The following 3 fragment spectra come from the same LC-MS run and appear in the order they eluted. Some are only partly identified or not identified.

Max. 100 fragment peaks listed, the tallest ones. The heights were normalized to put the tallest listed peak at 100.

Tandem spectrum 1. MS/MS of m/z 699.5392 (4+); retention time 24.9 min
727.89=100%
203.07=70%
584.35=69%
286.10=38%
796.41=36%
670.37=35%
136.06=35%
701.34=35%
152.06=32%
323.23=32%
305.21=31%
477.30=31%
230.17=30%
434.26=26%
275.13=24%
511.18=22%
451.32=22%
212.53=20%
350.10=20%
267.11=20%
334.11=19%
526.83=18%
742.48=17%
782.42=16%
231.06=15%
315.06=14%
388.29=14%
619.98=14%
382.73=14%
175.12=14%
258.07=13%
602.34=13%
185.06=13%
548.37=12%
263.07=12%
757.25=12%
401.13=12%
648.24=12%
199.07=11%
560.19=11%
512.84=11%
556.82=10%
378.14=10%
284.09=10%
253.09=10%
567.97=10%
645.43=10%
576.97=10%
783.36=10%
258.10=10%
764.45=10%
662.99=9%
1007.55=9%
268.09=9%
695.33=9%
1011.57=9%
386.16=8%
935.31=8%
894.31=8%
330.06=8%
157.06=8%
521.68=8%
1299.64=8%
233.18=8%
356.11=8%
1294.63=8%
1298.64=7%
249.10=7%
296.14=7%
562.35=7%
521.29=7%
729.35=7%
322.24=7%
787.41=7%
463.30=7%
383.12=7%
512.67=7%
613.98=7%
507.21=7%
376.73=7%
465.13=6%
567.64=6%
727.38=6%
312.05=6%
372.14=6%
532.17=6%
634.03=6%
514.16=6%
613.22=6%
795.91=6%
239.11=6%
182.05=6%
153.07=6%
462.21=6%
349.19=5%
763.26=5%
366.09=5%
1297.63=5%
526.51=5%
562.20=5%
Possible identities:
1. [TMTpro]-ESK[TMTpro]VN[Deamidated]GDDHHEEDM[Oxidation]DMS[Phospho]D (moderate, 75%)
Neutral mass: 2794.128 Da
Marked peaks: 203.07 y2-H3PO4 | 305.21 whole tag | 334.11 y3-H3PO4 | 434.26 b1 | 477.30 b3++ | 511.18 int HEED | 521.29 b2 | 526.83 b4++ | 576.97 b10+++ | 584.35 b5++ | 619.98 b11+++ | 662.99 b12+++ | 670.37 b7++ | 701.34 b13+++ | 727.89 b8++ | 787.41 b9-H2O++ | 796.41 b9++

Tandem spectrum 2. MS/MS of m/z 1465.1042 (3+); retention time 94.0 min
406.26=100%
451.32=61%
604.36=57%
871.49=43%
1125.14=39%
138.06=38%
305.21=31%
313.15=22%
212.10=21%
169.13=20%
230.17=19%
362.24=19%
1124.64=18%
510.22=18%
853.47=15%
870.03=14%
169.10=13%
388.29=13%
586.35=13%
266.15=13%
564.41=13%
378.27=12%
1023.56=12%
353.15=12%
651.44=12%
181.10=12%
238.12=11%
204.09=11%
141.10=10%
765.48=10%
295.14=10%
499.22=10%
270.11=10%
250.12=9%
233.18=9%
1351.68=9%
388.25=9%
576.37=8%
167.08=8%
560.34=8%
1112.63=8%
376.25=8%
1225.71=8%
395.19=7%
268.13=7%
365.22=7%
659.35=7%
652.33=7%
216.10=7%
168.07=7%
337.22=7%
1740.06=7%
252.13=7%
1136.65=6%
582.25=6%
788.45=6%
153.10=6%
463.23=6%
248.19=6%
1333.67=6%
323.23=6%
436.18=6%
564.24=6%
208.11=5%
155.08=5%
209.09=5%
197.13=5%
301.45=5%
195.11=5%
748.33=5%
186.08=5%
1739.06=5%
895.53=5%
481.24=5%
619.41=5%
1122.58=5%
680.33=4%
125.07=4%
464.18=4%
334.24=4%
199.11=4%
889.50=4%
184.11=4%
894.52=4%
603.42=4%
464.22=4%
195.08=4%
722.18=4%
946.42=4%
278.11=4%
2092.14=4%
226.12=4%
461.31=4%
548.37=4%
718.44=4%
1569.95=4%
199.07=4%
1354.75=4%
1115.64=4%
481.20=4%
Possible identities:
1. [TMTpro]-TPTPSTPGDTQPNT[Phospho]PAPVPPAEDGIK[TMTpro]IEENSLK[TMTpro] isolated at M+2 (weak, 40%)
2. [TMTpro]-TPTPSTPGDT[Phospho]QPNTPAPVPPAEDGIK[TMTpro]IEENSLK[TMTpro] isolated at M+2 (very weak, 30%)
3. [TMTpro]-TPTPST[Phospho]PGDTQPNTPAPVPPAEDGIK[TMTpro]IEENSLK[TMTpro] isolated at M+2 (very weak, 20%)
Protein: Chromodomain-helicase-DNA-binding protein 4 (Chd4, Q6PDQ2)
Neutral mass: 4392.291 Da (M+2 peak)
Marked peaks for the leading candidate: 266.15 int PAP | 270.11 int PGD | 305.21 whole tag | 365.22 int PAPV | 378.27 a1 | 395.19 int PPAE | 406.26 b1 | 451.32 y1 | 499.22 int PGDTQ | 510.22 int PPAED | 564.41 y2 | 576.37 a3 | 586.35 b3-H2O | 603.42 int GIK[TMTpro] | 604.36 b3 | 651.44 y3 | 718.44 int DGIK[TMTpro] | 765.48 y4 | 788.45 b5 | 870.03 y10++ | 871.49 b6-H2O | 889.50 b6 | 894.52 y5 | 895.53 y5 isotope | 1023.56 y6 | 1115.64 y15-H2O++ | 1124.64 y15++ | 1125.14 y15++ isotope | 1136.65 y7 | 1739.06 y10 | 1740.06 y10 isotope

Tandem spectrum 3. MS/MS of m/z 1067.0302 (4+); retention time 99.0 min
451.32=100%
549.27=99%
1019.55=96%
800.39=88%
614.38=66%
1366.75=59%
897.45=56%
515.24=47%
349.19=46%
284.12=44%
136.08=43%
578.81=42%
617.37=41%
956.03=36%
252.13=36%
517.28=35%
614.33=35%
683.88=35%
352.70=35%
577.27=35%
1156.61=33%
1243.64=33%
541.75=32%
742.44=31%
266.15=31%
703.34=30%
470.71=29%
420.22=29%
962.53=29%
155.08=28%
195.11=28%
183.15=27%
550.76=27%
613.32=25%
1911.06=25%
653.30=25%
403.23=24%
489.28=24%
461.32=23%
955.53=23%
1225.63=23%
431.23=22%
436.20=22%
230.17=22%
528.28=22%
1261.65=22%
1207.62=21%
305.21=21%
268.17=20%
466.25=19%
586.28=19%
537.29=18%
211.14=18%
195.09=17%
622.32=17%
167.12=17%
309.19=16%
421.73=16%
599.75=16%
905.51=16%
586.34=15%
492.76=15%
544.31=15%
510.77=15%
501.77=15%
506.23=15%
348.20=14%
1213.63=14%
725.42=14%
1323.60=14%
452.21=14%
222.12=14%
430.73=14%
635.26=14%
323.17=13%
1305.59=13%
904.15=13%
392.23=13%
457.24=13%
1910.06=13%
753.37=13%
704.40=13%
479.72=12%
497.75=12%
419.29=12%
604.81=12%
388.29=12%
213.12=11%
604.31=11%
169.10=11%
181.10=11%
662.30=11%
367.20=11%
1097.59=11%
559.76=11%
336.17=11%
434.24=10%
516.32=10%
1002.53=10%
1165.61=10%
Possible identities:
1. [TMTpro]-RSS[Phospho]SS[Phospho]SAAASTPPPGPPAPADPLGYLPLHGGYQYK[TMTpro] isolated at M+2 (weak, 50%)
2. [TMTpro]-RS[Phospho]SSS[Phospho]SAAASTPPPGPPAPADPLGYLPLHGGYQYK[TMTpro] isolated at M+2 (very weak, 25%)
3. [TMTpro]-RSS[Phospho]SSS[Phospho]AAASTPPPGPPAPADPLGYLPLHGGYQYK[TMTpro] isolated at M+2 (very weak, 10%)
4. [TMTpro]-RS[Phospho]SSSS[Phospho]AAASTPPPGPPAPADPLGYLPLHGGYQYK[TMTpro] isolated at M+2 (very weak, 5%)
Protein: Putative RNA-binding protein 15B (Rbm15b, Q6PHZ5)
Neutral mass: 4264.092 Da (M+2 peak)
Marked peaks for the leading candidate: 136.08 immonium Y | 252.13 int PPG | 266.15 int PPA | 268.17 int PLG | 284.12 int PAD | 305.21 whole tag | 309.19 b3-H3PO4++ | 323.17 int GPPA | 348.20 int PLH | 349.19 int PPPG | 352.70 b4-H3PO4++ | 420.22 int PGPPA | 431.23 int PLGY | 434.24 int PPAPA | 436.20 b5-H3PO4++ | 451.32 y1 | 452.21 int PAPAD | 461.32 b1 | 479.72 b6-H3PO4++ | 501.77 y6-NH3++ | 515.24 b7-H3PO4++ | 517.28 int PPGPPA | 544.31 int PLGYL | 549.27 int PPAPAD | 550.76 b8-H3PO4++ | 578.81 y7++ | 586.28 b9-H3PO4++ | 599.75 b8++ | 614.38 y2 | 617.37 b3-H3PO4 | 635.26 b9++ | 683.88 y9++ | 704.40 b4-H3PO4 | 725.42 y3-NH3 | 742.44 y3 | 905.51 y4 | 955.53 y14++ | 956.03 y14++ isotope | 962.53 y5 | 1002.53 y6-NH3 | 1019.55 y6 | 1156.61 y7 | 1366.75 y9 | 1910.06 y14 | 1911.06 y14 isotope

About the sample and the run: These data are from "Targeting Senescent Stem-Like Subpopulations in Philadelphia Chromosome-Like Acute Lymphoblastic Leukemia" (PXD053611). Sample origin: Mus musculus. Enzyme: trypsin. Instrument = Q Exactive HF; fragmentation = HCD.